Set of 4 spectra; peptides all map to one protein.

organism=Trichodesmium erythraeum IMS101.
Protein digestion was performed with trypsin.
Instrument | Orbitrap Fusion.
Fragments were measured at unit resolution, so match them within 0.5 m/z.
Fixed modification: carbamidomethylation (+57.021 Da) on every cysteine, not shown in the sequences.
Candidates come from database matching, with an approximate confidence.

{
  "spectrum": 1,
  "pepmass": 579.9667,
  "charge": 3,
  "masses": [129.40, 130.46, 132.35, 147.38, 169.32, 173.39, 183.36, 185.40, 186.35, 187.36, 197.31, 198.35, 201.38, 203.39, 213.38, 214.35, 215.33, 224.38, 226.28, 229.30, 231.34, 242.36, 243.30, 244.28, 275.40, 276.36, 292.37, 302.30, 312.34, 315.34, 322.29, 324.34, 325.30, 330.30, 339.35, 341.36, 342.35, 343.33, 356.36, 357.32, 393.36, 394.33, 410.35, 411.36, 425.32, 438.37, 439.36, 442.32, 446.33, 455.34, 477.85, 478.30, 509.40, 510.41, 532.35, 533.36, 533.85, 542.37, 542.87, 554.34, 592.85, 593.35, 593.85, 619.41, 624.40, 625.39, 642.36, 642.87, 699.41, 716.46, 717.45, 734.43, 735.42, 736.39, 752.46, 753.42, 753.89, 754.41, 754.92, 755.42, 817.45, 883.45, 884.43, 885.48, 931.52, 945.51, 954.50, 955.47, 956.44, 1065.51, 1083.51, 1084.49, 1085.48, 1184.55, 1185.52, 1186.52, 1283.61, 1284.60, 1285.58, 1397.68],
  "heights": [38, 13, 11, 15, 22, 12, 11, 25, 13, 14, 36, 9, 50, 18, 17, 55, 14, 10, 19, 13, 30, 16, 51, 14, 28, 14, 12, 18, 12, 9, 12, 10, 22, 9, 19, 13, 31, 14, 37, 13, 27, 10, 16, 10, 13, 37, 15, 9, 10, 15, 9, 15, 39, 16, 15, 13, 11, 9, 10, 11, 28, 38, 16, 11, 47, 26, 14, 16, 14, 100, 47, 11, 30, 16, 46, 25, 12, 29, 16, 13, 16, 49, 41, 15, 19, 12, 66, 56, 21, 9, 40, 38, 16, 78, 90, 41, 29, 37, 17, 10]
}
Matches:
1. VNQLVTEAMQDAYKK, probability 0.99
Peaks accounted for: [(275.40, "y2 +KK"), (438.37, "y3 +Y"), (509.40, "y4 +A"), (624.40, "y5 +D"), (752.46, "y6 +Q"), (883.45, "y7 +M"), (442.32, "y7^2"), (954.50, "y8 +A"), (477.85, "y8^2"), (1083.51, "y9 +E"), (542.37, "y9^2"), (1184.55, "y10 +T"), (592.85, "y10^2"), (342.35, "b3 +VNQ"), (455.34, "b4 +L"), (554.34, "b5 +V"), (734.43, "y6-H2O"), (735.42, "y6-NH3"), (1283.61, "y11 or b12-NH3"), (439.36, "y3 M+1"), (510.41, "y4 M+1"), (625.39, "y5 M+1"), (736.39, "y6-NH3 M+1"), (753.42, "y6 M+1")]

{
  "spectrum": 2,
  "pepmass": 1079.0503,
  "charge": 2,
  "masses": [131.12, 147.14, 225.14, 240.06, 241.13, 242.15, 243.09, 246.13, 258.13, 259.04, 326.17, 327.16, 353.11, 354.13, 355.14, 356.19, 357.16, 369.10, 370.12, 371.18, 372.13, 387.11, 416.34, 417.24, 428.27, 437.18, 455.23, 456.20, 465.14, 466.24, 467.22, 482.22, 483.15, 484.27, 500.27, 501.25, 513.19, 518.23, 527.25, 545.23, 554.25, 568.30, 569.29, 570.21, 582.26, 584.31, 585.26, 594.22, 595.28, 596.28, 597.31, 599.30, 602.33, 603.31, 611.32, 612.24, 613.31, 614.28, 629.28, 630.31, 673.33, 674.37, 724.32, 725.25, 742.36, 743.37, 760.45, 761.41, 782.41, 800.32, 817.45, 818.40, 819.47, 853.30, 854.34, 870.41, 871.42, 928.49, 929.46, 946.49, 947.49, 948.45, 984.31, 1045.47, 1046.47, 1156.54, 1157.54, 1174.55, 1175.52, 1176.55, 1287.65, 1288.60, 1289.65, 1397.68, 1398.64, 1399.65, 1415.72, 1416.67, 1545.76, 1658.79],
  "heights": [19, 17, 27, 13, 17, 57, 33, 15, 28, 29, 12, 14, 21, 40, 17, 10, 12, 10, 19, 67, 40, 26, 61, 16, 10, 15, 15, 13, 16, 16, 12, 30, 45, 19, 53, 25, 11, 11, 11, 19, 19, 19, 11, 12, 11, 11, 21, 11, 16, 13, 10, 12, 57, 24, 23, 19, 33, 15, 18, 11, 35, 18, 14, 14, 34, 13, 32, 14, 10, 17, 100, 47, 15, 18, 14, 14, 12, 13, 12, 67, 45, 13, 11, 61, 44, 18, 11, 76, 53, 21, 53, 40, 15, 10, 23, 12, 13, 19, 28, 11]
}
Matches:
1. LQEELEQLEVEGSAGEGLVK, probability 0.99
Peaks accounted for: [(147.14, "y1 +K"), (246.13, "y2 +V"), (416.34, "y4 +GL"), (545.23, "y5 +E"), (602.33, "y6 +G"), (673.33, "y7 +A"), (760.45, "y8 +S"), (817.45, "y9 +G"), (946.49, "y10 +E"), (1045.47, "y11 +V"), (1174.55, "y12 +E"), (1287.65, "y13 +L"), (1415.72, "y14 +Q"), (242.15, "b2 +LQ"), (371.18, "b3 +E"), (500.27, "b4 +E"), (613.31, "b5 +L"), (742.36, "b6 +E"), (870.41, "b7 +Q"), (1397.68, "b12"), (584.31, "y6-H2O"), (928.49, "y10-H2O"), (1156.54, "y12-H2O"), (225.14, "b2-NH3"), (353.11, "b3-H2O"), (354.13, "b3-NH3"), (482.22, "b4-H2O"), (483.15, "b4-NH3"), (595.28, "b5-H2O"), (724.32, "b6-H2O"), (725.25, "b6-NH3"), (853.30, "b7-NH3"), (585.26, "a5 or y6-NH3"), (417.24, "y4 M+1"), (484.27, "b4-NH3 M+1"), (603.31, "y6 M+1"), (614.28, "b5 M+1"), (674.37, "y7 M+1"), (761.41, "y8 M+1"), (818.40, "y9 M+1"), (947.49, "y10 M+1"), (1046.47, "y11 M+1"), (1175.52, "y12 M+1"), (1288.60, "y13 M+1")]

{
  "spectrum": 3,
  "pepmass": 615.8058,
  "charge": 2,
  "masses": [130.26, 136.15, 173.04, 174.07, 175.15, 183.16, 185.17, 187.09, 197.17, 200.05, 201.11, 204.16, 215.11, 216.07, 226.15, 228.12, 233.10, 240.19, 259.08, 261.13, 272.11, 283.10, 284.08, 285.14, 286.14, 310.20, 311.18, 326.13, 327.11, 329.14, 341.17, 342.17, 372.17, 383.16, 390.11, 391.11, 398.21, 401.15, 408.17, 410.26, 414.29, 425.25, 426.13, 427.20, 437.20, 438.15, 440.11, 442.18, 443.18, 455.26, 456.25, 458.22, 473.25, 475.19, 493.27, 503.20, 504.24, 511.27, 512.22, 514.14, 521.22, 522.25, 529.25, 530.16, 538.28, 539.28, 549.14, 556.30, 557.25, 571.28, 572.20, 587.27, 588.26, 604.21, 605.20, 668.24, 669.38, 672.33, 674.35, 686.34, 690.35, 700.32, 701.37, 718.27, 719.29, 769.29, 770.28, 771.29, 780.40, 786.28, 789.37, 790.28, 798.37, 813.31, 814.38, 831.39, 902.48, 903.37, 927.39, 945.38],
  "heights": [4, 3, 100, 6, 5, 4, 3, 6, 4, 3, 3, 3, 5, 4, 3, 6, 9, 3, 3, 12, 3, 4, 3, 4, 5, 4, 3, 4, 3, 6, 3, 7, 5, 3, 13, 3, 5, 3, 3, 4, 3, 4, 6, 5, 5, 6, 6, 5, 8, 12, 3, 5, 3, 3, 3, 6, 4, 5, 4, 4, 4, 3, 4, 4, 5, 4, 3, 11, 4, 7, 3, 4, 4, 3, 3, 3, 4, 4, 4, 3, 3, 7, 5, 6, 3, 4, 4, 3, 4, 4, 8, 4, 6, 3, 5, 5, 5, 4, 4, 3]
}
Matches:
1. MEELTGGLNLPG, probability 0.99
Peaks accounted for: [(173.04, "y2 +PG"), (286.14, "y3 +L"), (261.13, "b2 +ME"), (390.11, "b3 +E"), (503.20, "b4 +L"), (604.21, "b5 +T"), (718.27, "b7 +GG"), (831.39, "b8 +L"), (945.38, "b9 +N"), (383.16, "y4-NH3"), (372.17, "b3-H2O"), (700.32, "b7-H2O"), (927.39, "b9-H2O"), (233.10, "a2"), (475.19, "a4"), (391.11, "b3 M+1"), (719.29, "b7 M+1")]

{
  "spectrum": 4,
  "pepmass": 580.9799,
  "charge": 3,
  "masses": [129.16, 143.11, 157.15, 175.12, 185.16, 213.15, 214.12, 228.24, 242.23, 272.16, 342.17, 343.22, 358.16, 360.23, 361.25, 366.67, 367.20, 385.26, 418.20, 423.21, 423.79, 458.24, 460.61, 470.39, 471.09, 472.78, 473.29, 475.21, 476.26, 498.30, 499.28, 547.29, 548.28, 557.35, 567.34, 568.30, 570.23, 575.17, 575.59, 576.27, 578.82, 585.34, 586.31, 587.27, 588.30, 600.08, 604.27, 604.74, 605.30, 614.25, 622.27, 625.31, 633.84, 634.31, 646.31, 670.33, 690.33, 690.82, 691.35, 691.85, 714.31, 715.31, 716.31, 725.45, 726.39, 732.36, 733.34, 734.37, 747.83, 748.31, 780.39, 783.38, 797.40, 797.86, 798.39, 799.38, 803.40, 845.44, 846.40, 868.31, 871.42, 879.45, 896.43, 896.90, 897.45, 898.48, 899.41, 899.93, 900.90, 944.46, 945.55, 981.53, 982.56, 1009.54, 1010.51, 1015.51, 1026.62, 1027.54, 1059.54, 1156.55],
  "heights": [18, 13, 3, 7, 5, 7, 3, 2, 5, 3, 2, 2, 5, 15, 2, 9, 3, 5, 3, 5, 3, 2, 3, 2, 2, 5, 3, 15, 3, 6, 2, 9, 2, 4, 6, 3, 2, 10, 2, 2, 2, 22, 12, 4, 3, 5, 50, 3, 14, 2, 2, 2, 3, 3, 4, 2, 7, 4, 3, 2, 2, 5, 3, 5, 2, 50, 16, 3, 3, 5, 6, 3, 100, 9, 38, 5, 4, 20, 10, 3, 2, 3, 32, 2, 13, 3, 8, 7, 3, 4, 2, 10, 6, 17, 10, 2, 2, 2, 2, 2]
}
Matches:
1. RVEISPDVLKEDANR, probability 0.99
Peaks accounted for: [(175.12, "y1 +R"), (360.23, "y3 +AN"), (475.21, "y4 +D"), (604.27, "y5 +E"), (732.36, "y6 +K"), (366.67, "y6^2"), (845.44, "y7 +L"), (944.46, "y8 +V"), (472.78, "y8^2"), (1059.54, "y9 +D"), (1156.55, "y10 +P"), (578.82, "y10^2"), (622.27, "y11^2 +S"), (385.26, "b3 +RVE"), (498.30, "b4 +I"), (585.34, "b5 +S"), (797.40, "b7 +PD"), (896.43, "b8 +V"), (1009.54, "b9 +L"), (633.84, "b11^2 +KE"), (157.15, "y1-H2O"), (272.16, "y2-NH3"), (458.24, "y4-NH3"), (714.31, "y6-H2O"), (715.31, "y6-NH3"), (567.34, "b5-H2O"), (228.24, "a2"), (981.53, "a9"), (575.17, "precursor-H2O^3"), (361.25, "y3 M+1"), (476.26, "y4 M+1"), (499.28, "b4 M+1"), (733.34, "y6 M+1"), (846.40, "y7 M+1"), (945.55, "y8 M+1"), (1010.51, "b9 M+1")]

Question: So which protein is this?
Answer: Nucleoid-associated protein Tery_4027 (Tery_4027, Q10XH9).

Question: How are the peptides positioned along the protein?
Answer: LQEELEQLEVEGSAGEGLVK (55-74), RVEISPDVLKEDANR (85-99), VNQLVTEAMQDAYKK (100-114), MEELTGGLNLPG (123-134).

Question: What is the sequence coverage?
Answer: The protein has 134 residues and they cover 62 of them (46%).